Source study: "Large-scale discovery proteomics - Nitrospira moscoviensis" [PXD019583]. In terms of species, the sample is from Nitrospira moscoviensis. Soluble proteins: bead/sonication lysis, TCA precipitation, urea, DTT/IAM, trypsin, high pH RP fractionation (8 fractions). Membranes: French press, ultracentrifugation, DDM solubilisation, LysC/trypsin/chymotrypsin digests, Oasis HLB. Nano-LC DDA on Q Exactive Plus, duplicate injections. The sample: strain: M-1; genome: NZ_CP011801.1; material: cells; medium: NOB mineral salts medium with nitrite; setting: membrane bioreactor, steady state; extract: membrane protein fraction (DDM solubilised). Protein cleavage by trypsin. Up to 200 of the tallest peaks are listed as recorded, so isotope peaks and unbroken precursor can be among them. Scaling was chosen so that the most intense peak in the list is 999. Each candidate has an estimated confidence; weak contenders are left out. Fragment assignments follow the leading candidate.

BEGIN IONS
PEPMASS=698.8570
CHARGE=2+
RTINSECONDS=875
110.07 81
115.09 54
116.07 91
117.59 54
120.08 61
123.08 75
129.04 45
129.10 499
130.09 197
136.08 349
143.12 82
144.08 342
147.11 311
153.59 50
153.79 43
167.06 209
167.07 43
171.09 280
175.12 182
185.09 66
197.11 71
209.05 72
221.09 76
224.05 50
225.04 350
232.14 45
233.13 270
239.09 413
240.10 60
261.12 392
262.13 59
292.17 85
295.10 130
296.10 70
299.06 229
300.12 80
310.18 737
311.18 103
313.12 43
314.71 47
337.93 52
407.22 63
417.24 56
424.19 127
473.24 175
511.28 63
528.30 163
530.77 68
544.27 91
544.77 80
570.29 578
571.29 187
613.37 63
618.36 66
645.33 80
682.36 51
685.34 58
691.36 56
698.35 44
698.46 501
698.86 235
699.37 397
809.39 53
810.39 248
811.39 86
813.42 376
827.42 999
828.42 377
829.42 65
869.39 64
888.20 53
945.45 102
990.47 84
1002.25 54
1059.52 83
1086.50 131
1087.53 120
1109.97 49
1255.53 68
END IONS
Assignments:
827.42  b7
310.18  y2
570.29  y4
129.10  y1-H2O
828.42  b7 M+1
136.08  imm. Y
147.11  y1
810.39  b7-NH3
698.86  precursor²⁺
130.09  y1-NH3
571.29  y4 M+1
473.24  y3
528.30  b4
424.19  internal PYY
1087.53  b9
311.18  y2 M+1
544.27  b9²⁺
811.39  b7-NH3 M+1
292.17  y2-H2O
544.77  b9²⁺ M+1
300.12  internal PSD
197.11  b2-NH3
829.42  b7 M+2
511.28  b4-NH3
Candidate sequences:
1. RGWKPSDPYYK (99%)
Modifications: none
Chemical formula: C66H93N17O17
Theoretical neutral mass: 1395.6935 Da
Error: +4.2 ppm
Backbone bonds with an ion: 5 of 10
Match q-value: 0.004
Residues whose order the peaks leave open: R1-K4, P5-D7